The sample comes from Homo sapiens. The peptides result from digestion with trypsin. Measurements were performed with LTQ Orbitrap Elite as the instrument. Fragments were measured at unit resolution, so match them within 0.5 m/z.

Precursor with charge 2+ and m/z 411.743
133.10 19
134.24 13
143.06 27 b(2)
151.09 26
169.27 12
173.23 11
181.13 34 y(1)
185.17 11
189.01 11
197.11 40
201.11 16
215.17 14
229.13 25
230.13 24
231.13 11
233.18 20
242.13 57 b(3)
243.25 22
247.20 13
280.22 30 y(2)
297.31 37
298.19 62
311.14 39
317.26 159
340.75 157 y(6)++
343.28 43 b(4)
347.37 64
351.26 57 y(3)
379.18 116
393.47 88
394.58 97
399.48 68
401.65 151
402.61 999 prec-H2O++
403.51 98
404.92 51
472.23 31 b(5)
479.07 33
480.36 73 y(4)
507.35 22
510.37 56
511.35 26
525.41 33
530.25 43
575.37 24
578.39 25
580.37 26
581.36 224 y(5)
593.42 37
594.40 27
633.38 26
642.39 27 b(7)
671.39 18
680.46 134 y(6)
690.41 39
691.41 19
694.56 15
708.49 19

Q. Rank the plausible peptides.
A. AAVTEAVR[+6.0201] (confidence 99%)

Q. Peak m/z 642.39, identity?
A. Ion b(7) is the peak at m/z 642.39: the first 7 residues (AAVTEAV), charge 1+.

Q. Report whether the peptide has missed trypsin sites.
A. The peptide contains none.

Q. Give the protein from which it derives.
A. Serine--tRNA ligase, mitochondrial (SARS2, Q9NP81), residues 111 to 118.